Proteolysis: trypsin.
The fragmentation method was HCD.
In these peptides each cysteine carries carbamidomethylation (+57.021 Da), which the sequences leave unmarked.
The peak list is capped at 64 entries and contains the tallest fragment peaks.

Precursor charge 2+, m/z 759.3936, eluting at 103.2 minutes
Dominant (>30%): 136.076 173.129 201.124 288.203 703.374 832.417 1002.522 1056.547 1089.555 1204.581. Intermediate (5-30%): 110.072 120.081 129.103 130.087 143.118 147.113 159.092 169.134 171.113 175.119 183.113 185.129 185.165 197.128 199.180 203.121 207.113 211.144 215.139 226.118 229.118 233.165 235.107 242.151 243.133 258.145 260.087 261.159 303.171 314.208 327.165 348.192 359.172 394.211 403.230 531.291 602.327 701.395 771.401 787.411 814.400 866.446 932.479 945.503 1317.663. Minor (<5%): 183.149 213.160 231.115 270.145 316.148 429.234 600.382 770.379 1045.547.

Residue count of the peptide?
14 residues in total.

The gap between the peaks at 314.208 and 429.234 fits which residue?
The distance between the peaks is 115.026, which fits the residue mass of aspartate (D), 115.027.

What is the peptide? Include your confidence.
SLLDSGLETAQDLR [0.99]

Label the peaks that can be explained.
175.119  y1
288.203  y2
403.230  y3
531.291  y4
602.327  y5
703.374  y6
832.417  y7
945.503  y8
1002.522  y9
1089.555  y10
1204.581  y11
1317.663  y12
201.124  b2
314.208  b3
429.234  b4
814.400  y7-H2O
183.113  b2-H2O
173.129  a2
143.118  internal GL-CO
171.113  internal GL
215.139  internal LE-CO
229.118  internal LD
243.133  internal LE
258.145  internal SGL
260.087  internal DSG
316.148  internal LDS

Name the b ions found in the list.
b2, b3 and b4.

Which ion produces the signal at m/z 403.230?
m/z 403.230, ion y3, the last 3 residues (DLR), charge 1+.